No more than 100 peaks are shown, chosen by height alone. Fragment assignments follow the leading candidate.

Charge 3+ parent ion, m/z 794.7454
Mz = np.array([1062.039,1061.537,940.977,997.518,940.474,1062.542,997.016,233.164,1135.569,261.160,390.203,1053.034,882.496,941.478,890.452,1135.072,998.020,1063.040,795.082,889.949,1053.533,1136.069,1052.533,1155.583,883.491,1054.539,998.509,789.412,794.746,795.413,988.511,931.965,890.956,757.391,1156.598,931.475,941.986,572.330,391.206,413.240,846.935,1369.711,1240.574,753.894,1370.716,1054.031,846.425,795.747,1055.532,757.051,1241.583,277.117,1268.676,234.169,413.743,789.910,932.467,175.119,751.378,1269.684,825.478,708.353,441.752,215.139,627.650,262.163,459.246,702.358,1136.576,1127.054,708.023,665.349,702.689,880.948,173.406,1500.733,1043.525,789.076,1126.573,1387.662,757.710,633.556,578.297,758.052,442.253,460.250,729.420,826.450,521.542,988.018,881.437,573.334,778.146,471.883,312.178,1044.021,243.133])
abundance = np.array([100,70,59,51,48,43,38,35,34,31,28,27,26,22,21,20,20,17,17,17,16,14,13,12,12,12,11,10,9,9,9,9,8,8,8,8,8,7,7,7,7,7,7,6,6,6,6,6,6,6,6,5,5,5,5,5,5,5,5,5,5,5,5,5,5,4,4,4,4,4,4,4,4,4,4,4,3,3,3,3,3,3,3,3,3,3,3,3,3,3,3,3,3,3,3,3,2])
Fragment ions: 175.12 is y1, 215.14 is internal-IT, 233.16 is a2, 234.17 is a2 isotope, 243.13 is internal-Q(deam)I, 261.16 is b2, 262.16 is b2 isotope, 277.12 is internal-FQ(deam), 312.18 is y2, 390.20 is b3, 391.21 is b3 isotope, 413.24 is y7++, 413.74 is y7++ isotope, 441.75 is y8++, 442.25 is y8++ isotope, 459.25 is y3, 572.33 is y4, 573.33 is y4 isotope, 578.30 is y11++, 708.02 is y20+++, 708.35 is y20+++ isotope, 753.89 is y14++, 757.05 is y21+++, 757.39 is y21+++ isotope, 789.08 is prec-NH3+++, 789.41 is y15++, 789.91 is y15++ isotope, 794.75 is prec+++, 795.08 is prec+++ isotope, 795.41 is prec+++ 2nd isotope, 795.75 is prec+++ 3rd isotope, 825.48 is y7, 880.95 is y17-H2O++, 881.44 is y17-NH3++, 882.50 is y8, 889.95 is y17++, 890.45 is y17++ isotope, 890.96 is y17++ 2nd isotope, 931.48 is y18-H2O++, 931.97 is y18-NH3++, 932.47 is y18-NH3++ isotope, 940.47 is y18++, 940.98 is y18++ isotope, 941.48 is y18++ 2nd isotope, 941.99 is y18++ 3rd isotope, 988.02 is y19-H2O++, 988.51 is y19-NH3++, 997.02 is y19++, 997.52 is y19++ isotope, 998.02 is y19++ 2nd isotope, 1052.53 is y20-H2O++, 1053.03 is y20-H2O++ isotope, 1053.53 is y20-H2O++ 2nd isotope, 1054.03 is y20-H2O++ 3rd isotope, 1061.54 is y20++, 1062.04 is y20++ isotope, 1062.54 is y20++ 2nd isotope, 1063.04 is y20++ 3rd isotope, 1135.07 is y21++, 1135.57 is y21++ isotope, 1136.07 is y21++ 2nd isotope, 1136.58 is y21++ 3rd isotope, 1155.58 is y11, 1268.68 is y12, 1269.68 is y12 isotope, 1369.71 is y13, 1370.72 is y13 isotope, 1500.73 is b14
Rank 1: IFQ(deam)ITSNAHTLTGDGPGVLFHR
Posterior probability: 0.99
Intensity explained: 88%
Cleavages seen: 16 of 21
Source protein: Succinate dehydrogenase flavoprotein subunit (sdhA, A0A0D8FVX5)
Protein positions: 210-231
Taxon: Ferrimicrobium acidiphilum
Measured neutral mass: 2381.214 Da

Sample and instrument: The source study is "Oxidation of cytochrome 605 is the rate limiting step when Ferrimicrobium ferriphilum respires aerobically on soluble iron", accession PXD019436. Organism of origin: Ferrimicrobium acidiphilum DSM 19497. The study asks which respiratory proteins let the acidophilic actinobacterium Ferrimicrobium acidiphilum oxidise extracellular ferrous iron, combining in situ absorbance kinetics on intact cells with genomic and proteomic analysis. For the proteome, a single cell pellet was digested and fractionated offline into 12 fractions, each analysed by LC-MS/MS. Sample conditions: strain: DSM 19497; material: cells. The digest was prepared with trypsin. Run on Orbitrap Fusion, fragmented with HCD.